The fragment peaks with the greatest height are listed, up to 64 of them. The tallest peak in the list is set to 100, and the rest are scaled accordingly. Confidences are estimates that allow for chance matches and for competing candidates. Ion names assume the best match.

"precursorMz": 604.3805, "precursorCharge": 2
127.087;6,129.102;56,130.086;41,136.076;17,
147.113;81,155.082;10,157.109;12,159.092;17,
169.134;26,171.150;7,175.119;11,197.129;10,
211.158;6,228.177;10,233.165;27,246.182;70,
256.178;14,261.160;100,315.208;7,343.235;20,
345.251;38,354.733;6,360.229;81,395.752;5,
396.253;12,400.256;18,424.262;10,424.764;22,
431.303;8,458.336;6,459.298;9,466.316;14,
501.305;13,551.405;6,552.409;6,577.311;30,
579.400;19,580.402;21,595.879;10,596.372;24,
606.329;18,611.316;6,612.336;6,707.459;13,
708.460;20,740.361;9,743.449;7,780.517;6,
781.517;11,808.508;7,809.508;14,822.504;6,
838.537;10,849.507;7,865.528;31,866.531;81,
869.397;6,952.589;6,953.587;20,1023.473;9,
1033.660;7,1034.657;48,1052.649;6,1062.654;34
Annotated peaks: y1 147.113, y2 246.182, y3 343.235, y4 400.256, y5 501.305, y9 952.589, b2 256.178, b4 466.316, b5 579.400, b6 707.459, b7 808.508, b8 865.528, y1-H2O 129.102, y1-NH3 130.086, y6-NH3 612.336, b7-H2O 2+ 395.752, b8-H2O 2+ 424.262, a5 551.405, a7 780.517
Ranking:
1. RVPIIQTGPVK [confident, 99%]
Modifications: none | Molecular formula: C55H98N16O14 | Calculated monoisotopic mass: 1206.7448 Da | Error: +1.3 ppm | Source protein: SHSP domain-containing protein (101736792, A0A8R1WFX5) | Position in protein: 147-157 | Species: Bombyx mori

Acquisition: Sample source (organism): Bombyx mori. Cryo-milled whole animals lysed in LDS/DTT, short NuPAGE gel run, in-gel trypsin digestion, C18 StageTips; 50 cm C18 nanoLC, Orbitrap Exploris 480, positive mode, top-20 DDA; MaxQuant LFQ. Experimental condition: material: whole animal; time: pupa, day 3 post-pupation; stage: pupa. The peptides come from proteins digested with trypsin. Fragmentation by HCD; spectra measured on Orbitrap Exploris 480.